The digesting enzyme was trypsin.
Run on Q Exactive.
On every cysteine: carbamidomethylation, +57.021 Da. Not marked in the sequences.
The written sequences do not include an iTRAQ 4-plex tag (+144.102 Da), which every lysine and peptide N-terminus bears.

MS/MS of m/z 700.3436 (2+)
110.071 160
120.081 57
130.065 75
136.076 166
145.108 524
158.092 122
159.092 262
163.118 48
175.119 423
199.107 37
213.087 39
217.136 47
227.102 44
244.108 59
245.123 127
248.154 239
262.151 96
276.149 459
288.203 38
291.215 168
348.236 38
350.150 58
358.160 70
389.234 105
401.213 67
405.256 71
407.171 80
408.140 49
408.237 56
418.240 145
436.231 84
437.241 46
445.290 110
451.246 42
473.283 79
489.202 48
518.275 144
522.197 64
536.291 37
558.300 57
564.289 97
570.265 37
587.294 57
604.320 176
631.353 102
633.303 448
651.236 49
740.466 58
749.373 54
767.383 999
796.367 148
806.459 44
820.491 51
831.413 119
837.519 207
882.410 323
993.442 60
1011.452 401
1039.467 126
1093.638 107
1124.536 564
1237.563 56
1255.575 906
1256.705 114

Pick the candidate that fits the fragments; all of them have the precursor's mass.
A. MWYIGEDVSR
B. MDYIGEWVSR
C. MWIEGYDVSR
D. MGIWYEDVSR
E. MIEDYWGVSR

Which one? E, MIEDYWGVSR.

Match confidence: secure
Labelled peaks: 175.119 is y1, 262.151 is y2, 418.240 is y4, 604.320 is y5, 767.383 is y6, 882.410 is y7, 1011.452 is y8, 1124.536 is y9, 276.149 is b1, 389.234 is b2, 518.275 is b3, 633.303 is b4, 796.367 is b5, 1039.467 is b7, 158.092 is y1-NH3, 245.123 is y2-NH3, 401.213 is y4-NH3, 587.294 is y5-NH3, 749.373 is y6-H2O, 993.442 is y8-H2O, 248.154 is a1, 244.108 is internal WG, 350.150 is internal YW, 358.160 is internal IED, 407.171 is internal YWG, 408.140 is internal EDY, 522.197 is internal DYWG, 136.076 is imm(Y), 159.092 is imm(W), 145.108 is whole tag